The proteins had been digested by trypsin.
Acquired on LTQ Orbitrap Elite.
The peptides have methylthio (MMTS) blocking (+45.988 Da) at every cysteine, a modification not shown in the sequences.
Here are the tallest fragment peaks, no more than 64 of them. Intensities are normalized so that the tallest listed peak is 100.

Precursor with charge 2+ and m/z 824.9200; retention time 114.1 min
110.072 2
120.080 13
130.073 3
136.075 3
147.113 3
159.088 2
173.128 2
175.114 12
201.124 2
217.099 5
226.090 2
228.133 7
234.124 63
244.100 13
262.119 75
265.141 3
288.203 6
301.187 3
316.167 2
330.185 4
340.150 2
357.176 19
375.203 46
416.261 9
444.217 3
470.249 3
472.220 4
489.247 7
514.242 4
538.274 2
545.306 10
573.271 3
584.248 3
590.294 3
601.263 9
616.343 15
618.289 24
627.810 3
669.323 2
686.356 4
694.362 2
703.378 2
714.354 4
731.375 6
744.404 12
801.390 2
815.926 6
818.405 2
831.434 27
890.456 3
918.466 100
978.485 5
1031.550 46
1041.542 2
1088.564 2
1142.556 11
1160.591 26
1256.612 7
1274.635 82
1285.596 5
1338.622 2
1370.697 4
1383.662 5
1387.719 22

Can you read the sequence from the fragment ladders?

A neutral mass of 1647.825 Da follows from the precursor at m/z 824.9200 with charge 2+.

y fragments, read from the C-terminus, starting with one water and one proton (19.018):
y2 288.203: +269.185 = a gap that could be L/I + R
y3 416.261: +128.058 = Q
y4 545.306: +129.045 = E
y5 616.343: +71.037 = A
y6 744.404: +128.061 = Q
y7 831.434: +87.030 = S
y8 918.466: +87.032 = S
y9 1031.550: +113.084 = L/I
y10 1160.591: +129.041 = E
y11 1274.635: +114.044 = N
y12 1387.719: +113.084 = L/I
The last y ion falls 261.11 short of MH+, which corresponds to a gap that could be F + N

b fragments, read from the N-terminus, starting with one proton (1.007):
b2 262.119: +261.112 = a gap that could be F + N
b3 375.203: +113.084 = L/I
b4 489.247: +114.044 = N
b5 618.289: +129.042 = E
b6 731.375: +113.086 = L/I
b7 818.405: +87.030 = S

So far the sequence reads [gap 261.112]LNELSSQAEQ[gap 269.185], with masses in place of the unread parts. I and L are not distinguished.

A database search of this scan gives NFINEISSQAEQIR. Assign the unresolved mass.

261.112 Da is NF, whose residues add up to 261.111.
269.185 Da is IR, whose residues add up to 269.185.
Peptide mass: 1647.822 Da (calculated).

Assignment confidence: high
Assigned peaks: 120.080 = immonium F, 173.128 = IS-CO internal, 201.124 = IS internal, 228.133 = IN internal, 234.124 = a2, 262.119 = b2, 288.203 = y2, 357.176 = INE internal, 375.203 = b3, 416.261 = y3, 472.220 = b4-NH3, 489.247 = b4, 545.306 = y4, 590.294 = a5, 601.263 = b5-NH3, 616.343 = y5, 618.289 = b5, 694.362 = y12(2+), 703.378 = a6, 714.354 = b6-NH3, 731.375 = b6, 744.404 = y6, 818.405 = b7, 831.434 = y7, 918.466 = y8, 1031.550 = y9, 1160.591 = y10, 1274.635 = y11, 1370.697 = y12-NH3, 1387.719 = y12